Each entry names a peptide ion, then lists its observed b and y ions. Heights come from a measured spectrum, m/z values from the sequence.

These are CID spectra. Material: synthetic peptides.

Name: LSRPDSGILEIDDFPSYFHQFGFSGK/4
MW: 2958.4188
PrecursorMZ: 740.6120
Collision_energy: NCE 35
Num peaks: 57
291.166 1 y_3
321.666 1 y_6²⁺
328.672 1 b_6²⁺
352.175 1 y_9³⁺
357.182 18 b_7²⁺
357.224 18 b_3
413.725 47 b_8²⁺
435.540 1 y_11³⁺
438.235 2 y_4
454.225 3 y_8²⁺
454.277 3 b_4
467.891 9 y_12³⁺
470.267 110 b_9²⁺
495.256 2 y_5
516.914 15 y_13³⁺
527.759 11 y_9²⁺
534.788 355 b_10²⁺
555.256 2 y_14³⁺
569.304 13 b_5
591.330 212 b_11²⁺
593.599 9 y_15³⁺
609.291 6 y_10²⁺
642.325 3 y_6
648.843 81 b_12²⁺
652.807 8 y_11²⁺
656.336 6 b_6
674.307 19 y_17³⁺
706.357 109 b_13²⁺
713.358 58 b_7
730.688 2 b_19³⁺
749.697 1 y_19³⁺
773.374 1 b_20³⁺
779.891 67 b_14²⁺
797.715 6 y_21³⁺
822.397 1 b_21³⁺
826.442 268 b_8
828.417 21 b_15²⁺
836.057 1 y_22³⁺
871.933 4 b_16²⁺
890.427 999 b_23³⁺
907.442 5 y_8
920.442 3 y_24³⁺
938.445 13 b_25³⁺
939.526 88 b_9
949.452 5 y_25³⁺
1026.999 1 b_18²⁺
1054.510 2 y_9
1068.568 163 b_10
1095.529 1 b_19²⁺
1124.042 1 y_19²⁺
1181.652 2 b_11
1217.574 1 y_10
1296.679 1 b_12
1380.159 1 y_24²⁺
1401.659 2 y_12
1411.706 1 b_13
1558.775 2 b_14

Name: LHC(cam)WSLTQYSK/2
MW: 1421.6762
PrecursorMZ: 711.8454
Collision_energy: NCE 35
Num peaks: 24
234.145 80 y_2
251.150 279 b_2
370.203 1 y_6²⁺
397.208 44 y_3
411.181 156 b_3
513.745 3 b_8²⁺
525.267 34 y_4
586.774 23 y_9²⁺
595.277 3 b_9²⁺
597.260 58 b_4
626.314 88 y_5
638.793 4 b_10²⁺
655.303 438 y_10²⁺
684.292 35 b_5
739.398 51 y_6
797.376 62 b_6
826.430 189 y_7
898.424 31 b_7
1012.510 331 y_8
1026.483 52 b_8
1172.541 999 y_9
1189.546 64 b_9
1276.578 27 b_10
1309.599 1 y_10

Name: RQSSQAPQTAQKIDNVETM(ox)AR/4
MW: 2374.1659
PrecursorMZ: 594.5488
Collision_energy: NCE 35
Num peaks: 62
175.119 11 y_1
197.099 2 y_3²⁺
230.119 5 b_4²⁺
246.156 37 y_2
247.623 14 y_4²⁺
285.167 39 b_2
294.148 22 b_5²⁺
312.145 80 y_5²⁺
329.667 223 b_6²⁺
361.679 45 y_6²⁺
372.199 14 b_3
378.193 41 b_7²⁺
393.191 41 y_3
398.205 11 y_10³⁺
418.700 37 y_7²⁺
437.897 35 b_12³⁺
442.223 81 b_8²⁺
459.231 23 b_4
464.570 9 y_12³⁺
475.592 54 b_13³⁺
476.214 21 y_8²⁺
492.746 173 b_9²⁺
494.239 243 y_4
498.252 24 y_13³⁺
513.934 61 b_14³⁺
528.265 131 b_10²⁺
532.756 30 y_9²⁺
551.948 237 b_15³⁺
587.290 152 b_5
596.969 2 y_16³⁺
623.282 738 y_5
627.985 225 b_17³⁺
656.342 74 b_12²⁺
658.327 999 b_6
660.832 142 y_11²⁺
661.668 135 b_18³⁺
668.665 13 y_18³⁺
696.351 146 y_12²⁺
710.680 84 b_19³⁺
712.884 85 b_13²⁺
734.359 38 b_20³⁺
740.362 11 y_20³⁺
746.875 289 y_13²⁺
755.379 15 b_7
770.397 92 b_14²⁺
810.904 90 y_14²⁺
827.419 572 b_15²⁺
836.393 48 y_7
859.431 387 y_15²⁺
876.953 200 b_16²⁺
883.438 24 b_8
894.949 7 y_16²⁺
941.474 33 b_17²⁺
951.420 29 y_8
958.978 2 y_17²⁺
984.486 3 b_9
1002.494 1 y_18²⁺
1055.523 2 b_10
1064.504 1 y_9
1065.516 1 b_19²⁺
1110.040 2 y_20²⁺
1183.581 1 b_11

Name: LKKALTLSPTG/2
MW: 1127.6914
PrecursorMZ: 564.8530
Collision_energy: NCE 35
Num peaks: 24
177.087 58 y_2
242.186 118 b_2
274.140 789 y_3
328.229 8 b_6²⁺
361.172 562 y_4
370.281 49 b_3
428.287 14 b_8²⁺
441.318 135 b_4
444.263 11 y_9²⁺
474.256 49 y_5
476.813 110 b_9²⁺
508.311 108 y_10²⁺
527.337 309 b_10²⁺
554.402 417 b_5
575.304 193 y_6
655.450 233 b_6
688.388 87 y_7
759.425 61 y_8
768.534 940 b_7
855.566 999 b_8
887.520 446 y_9
952.619 11 b_9
1015.615 8 y_10
1053.667 1 b_10

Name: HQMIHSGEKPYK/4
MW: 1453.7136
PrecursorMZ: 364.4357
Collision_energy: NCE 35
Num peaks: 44
147.113 123 y_1
179.113 2 y_4³⁺
199.086 9 b_3²⁺
204.118 866 y_3²⁺
216.441 16 b_5³⁺
222.127 13 y_5³⁺
245.452 23 b_6³⁺
255.628 21 b_4²⁺
264.459 11 b_7³⁺
266.125 193 b_2
268.166 59 y_4²⁺
270.145 26 y_7³⁺
307.473 38 b_8³⁺
310.176 620 y_2
315.831 437 y_8³⁺
324.158 615 b_5²⁺
332.687 98 y_5²⁺
350.171 110 b_9³⁺
353.526 68 y_9³⁺
361.198 4 y_6²⁺
367.674 18 b_6²⁺
382.522 84 b_10³⁺
396.185 338 b_7²⁺
397.165 437 b_3
397.206 437 y_10³⁺
404.714 905 y_7²⁺
407.229 999 y_3
436.877 604 b_11³⁺
439.892 61 y_11³⁺
460.706 682 b_8²⁺
473.243 450 y_8²⁺
510.249 446 b_4
524.753 358 b_9²⁺
529.785 79 y_9²⁺
535.324 67 y_4
573.280 8 b_10²⁺
595.305 37 y_10²⁺
647.308 50 b_5
664.366 21 y_5
721.388 27 y_6
734.340 10 b_6
791.362 11 b_7
808.420 18 y_7
920.404 32 b_8

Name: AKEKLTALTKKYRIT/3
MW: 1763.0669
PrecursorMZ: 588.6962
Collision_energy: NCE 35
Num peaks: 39
195.129 8 y_3²⁺
200.139 43 b_2
229.142 2 b_4²⁺
233.150 3 y_2
329.182 50 b_3
336.208 2 b_6²⁺
340.708 29 y_5²⁺
389.251 23 y_3
404.756 40 y_6²⁺
428.269 8 b_8²⁺
455.279 46 y_7²⁺
457.277 26 b_4
478.792 18 b_9²⁺
511.821 79 y_8²⁺
542.840 35 b_10²⁺
547.340 26 y_9²⁺
552.314 204 y_4
570.361 30 b_5
597.864 71 y_10²⁺
606.887 56 b_11²⁺
654.406 250 y_11²⁺
671.409 20 b_6
680.409 270 y_5
688.419 21 b_12²⁺
718.453 364 y_12²⁺
742.446 22 b_7
766.470 28 b_13²⁺
782.975 999 y_13²⁺
808.504 64 y_6
823.012 5 b_14²⁺
847.022 15 y_14²⁺
855.530 56 b_8
909.552 50 y_7
956.578 62 b_9
1022.636 13 y_8
1084.672 20 b_10
1093.673 10 y_9
1194.720 9 y_10
1307.805 5 y_11

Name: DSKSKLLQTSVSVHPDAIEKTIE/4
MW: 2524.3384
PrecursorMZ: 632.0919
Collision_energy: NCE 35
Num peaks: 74
203.066 16 b_2
220.462 9 b_6³⁺
258.157 27 b_7³⁺
261.145 116 y_2
310.169 3 y_5²⁺
330.190 21 b_6²⁺
331.161 22 b_3
362.192 47 y_3
363.536 24 b_10³⁺
386.732 58 b_7²⁺
396.559 27 b_11³⁺
402.229 16 y_7²⁺
418.193 54 b_4
450.761 61 b_8²⁺
458.593 33 b_13³⁺
459.743 21 y_8²⁺
490.287 114 y_4
501.285 81 b_9²⁺
504.279 233 b_14³⁺
508.269 911 y_9²⁺
508.935 712 y_14³⁺
542.618 95 y_15³⁺
544.801 112 b_10²⁺
546.288 77 b_5
574.972 307 b_16³⁺
576.798 326 y_10²⁺
585.304 158 y_16³⁺
594.335 297 b_11²⁺
598.651 448 b_17³⁺
619.330 263 y_5
626.333 3 y_11²⁺
636.346 59 b_18³⁺
637.851 34 b_12²⁺
659.372 95 b_6
660.693 88 y_18³⁺
669.849 322 y_12²⁺
679.360 404 b_19³⁺
687.385 135 b_13²⁺
703.391 119 y_19³⁺
719.383 409 y_13²⁺
722.058 221 b_20³⁺
732.402 914 y_20³⁺
732.414 914 y_6
755.741 999 b_21³⁺
755.915 999 b_14²⁺
762.899 624 y_14²⁺
772.456 189 b_7
775.100 409 y_21³⁺
793.436 273 b_22³⁺
803.451 267 y_7
804.441 292 b_15²⁺
813.423 884 y_15²⁺
877.452 149 y_16²⁺
897.473 110 b_17²⁺
900.515 80 b_8
918.478 111 y_8
933.994 63 y_17²⁺
954.015 245 b_18²⁺
990.536 38 y_18²⁺
1001.563 39 b_9
1015.531 400 y_9
1018.537 455 b_19²⁺
1054.583 10 y_19²⁺
1082.584 32 b_20²⁺
1088.595 17 b_10
1152.589 33 y_10
1187.663 14 b_11
1189.650 4 b_22²⁺
1205.663 3 y_22²⁺
1274.695 6 b_12
1338.690 12 y_12
1373.763 26 b_13
1510.822 6 b_14
1524.790 1 y_14

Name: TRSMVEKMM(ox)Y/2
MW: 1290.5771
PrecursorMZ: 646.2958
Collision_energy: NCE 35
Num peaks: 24
182.081 6 y_1
258.156 67 b_2
288.152 6 b_5²⁺
329.117 257 y_2
345.188 29 b_3
359.151 4 y_5²⁺
408.685 23 y_6²⁺
416.721 40 b_7²⁺
460.157 250 y_3
476.229 122 b_4
482.241 502 b_8²⁺
517.721 146 y_8²⁺
555.759 528 b_9²⁺
575.297 470 b_5
588.252 255 y_4
595.772 18 y_9²⁺
704.340 755 b_6
717.295 153 y_5
816.363 93 y_6
832.435 999 b_7
947.404 29 y_7
963.475 494 b_8
1034.436 93 y_8
1110.510 8 b_9

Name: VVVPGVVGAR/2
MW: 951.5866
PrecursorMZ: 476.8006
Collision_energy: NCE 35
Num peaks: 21
175.119 7 y_1
199.144 267 b_2
246.156 21 y_2
251.161 1 y_5²⁺
298.213 315 b_3
303.178 14 y_3
328.198 208 y_7²⁺
377.732 330 y_8²⁺
395.265 9 b_4
402.246 26 y_4
427.266 6 y_9²⁺
452.287 7 b_5
501.314 8 y_5
551.355 21 b_6
558.336 19 y_6
650.424 17 b_7
655.389 999 y_7
707.445 3 b_8
754.457 226 y_8
778.482 2 b_9
853.525 4 y_9

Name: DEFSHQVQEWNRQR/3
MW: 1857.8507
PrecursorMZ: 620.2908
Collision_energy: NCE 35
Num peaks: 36
175.119 4 y_1
230.143 1 y_3²⁺
245.077 156 b_2
287.164 4 y_4²⁺
303.178 15 y_2
308.622 1 b_5²⁺
372.651 14 b_6²⁺
380.204 157 y_5²⁺
392.145 50 b_3
422.185 5 b_7²⁺
444.725 29 y_6²⁺
459.279 7 y_3
479.177 26 b_4
508.755 55 y_7²⁺
550.736 6 b_9²⁺
558.289 125 y_8²⁺
573.322 9 y_4
616.236 6 b_5
622.318 30 y_9²⁺
643.775 5 b_10²⁺
690.848 649 y_10²⁺
734.364 999 y_11²⁺
744.295 42 b_6
759.401 12 y_5
778.847 19 b_12²⁺
807.898 908 y_12²⁺
842.877 30 b_13²⁺
843.363 94 b_7
872.419 10 y_13²⁺
888.443 3 y_6
971.422 19 b_8
1016.502 1 y_7
1100.464 29 b_9
1115.570 1 y_8
1286.544 1 b_10
1400.587 1 b_11

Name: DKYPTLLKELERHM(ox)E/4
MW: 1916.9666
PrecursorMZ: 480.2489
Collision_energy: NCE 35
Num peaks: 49
148.060 124 y_1
204.100 3 b_3²⁺
216.581 11 y_3²⁺
244.129 125 b_2
277.466 40 y_6³⁺
294.632 195 y_4²⁺
295.096 285 y_2
303.150 23 b_5²⁺
320.480 22 y_7³⁺
320.524 22 b_8³⁺
359.153 34 y_5²⁺
363.178 69 y_8³⁺
363.538 69 b_9³⁺
400.873 180 y_9³⁺
401.232 180 b_10³⁺
407.193 272 b_3
415.695 202 y_6²⁺
416.234 125 b_7²⁺
432.155 196 y_3
438.568 121 y_10³⁺
480.282 4 b_8²⁺
496.280 53 b_12³⁺
504.245 531 b_4
504.601 531 y_12³⁺
541.967 420 b_13³⁺
544.264 624 y_8²⁺
544.803 624 b_9²⁺
558.956 999 y_13³⁺
588.256 158 y_4
600.806 466 y_9²⁺
601.345 550 b_10²⁺
601.654 550 y_14³⁺
605.293 469 b_5
657.348 427 y_10²⁺
665.866 68 b_11²⁺
707.872 359 y_11²⁺
717.298 51 y_5
718.377 164 b_6
756.398 257 y_12²⁺
812.446 113 b_13²⁺
830.383 35 y_6
831.461 57 b_7
901.977 2 y_14²⁺
959.425 32 y_7
959.556 32 b_8
1087.520 7 y_8
1088.599 7 b_9
1200.604 1 y_9
1313.688 1 y_10